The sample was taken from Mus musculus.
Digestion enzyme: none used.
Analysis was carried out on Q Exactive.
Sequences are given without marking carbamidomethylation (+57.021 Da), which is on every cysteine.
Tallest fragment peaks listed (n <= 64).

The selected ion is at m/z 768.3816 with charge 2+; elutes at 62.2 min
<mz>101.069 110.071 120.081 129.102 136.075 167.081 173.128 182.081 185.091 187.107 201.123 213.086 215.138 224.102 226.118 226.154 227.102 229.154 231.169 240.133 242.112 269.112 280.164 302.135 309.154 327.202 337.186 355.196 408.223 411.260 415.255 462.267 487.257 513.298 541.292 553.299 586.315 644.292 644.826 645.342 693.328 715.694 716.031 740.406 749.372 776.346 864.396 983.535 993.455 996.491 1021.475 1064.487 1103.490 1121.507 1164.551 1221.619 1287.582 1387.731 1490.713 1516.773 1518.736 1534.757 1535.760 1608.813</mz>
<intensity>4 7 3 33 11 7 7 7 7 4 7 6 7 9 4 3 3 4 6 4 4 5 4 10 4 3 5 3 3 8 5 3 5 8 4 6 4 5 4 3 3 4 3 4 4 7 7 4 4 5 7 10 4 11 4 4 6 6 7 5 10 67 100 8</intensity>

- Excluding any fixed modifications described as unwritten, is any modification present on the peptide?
  No, none.

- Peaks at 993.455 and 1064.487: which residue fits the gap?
  The two peaks differ by 71.032; this matches alanine (A), residue mass 71.037.

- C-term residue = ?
  Valine (V).

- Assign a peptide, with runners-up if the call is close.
  ISKQEYDEAGPSIV
Probability correct: 0.99

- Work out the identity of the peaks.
  136.075: immonium Y
173.128: a2+
201.123: b2+
231.169: y2+
415.255: y4+
586.315: b5+
644.292: b12-H2O++
749.372: b6+
993.455: b8+
1064.487: b9+
1103.490: b10-H2O+
1121.507: b10+
1287.582: b12-H2O+
1535.760: parent+

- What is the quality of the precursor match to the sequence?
  Calculated m/z 768.3830 implies an error of -1.9 ppm.

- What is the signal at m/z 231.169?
  At m/z 231.169 the ion is y2+, which denotes the last 2 residues (IV), charge 1+.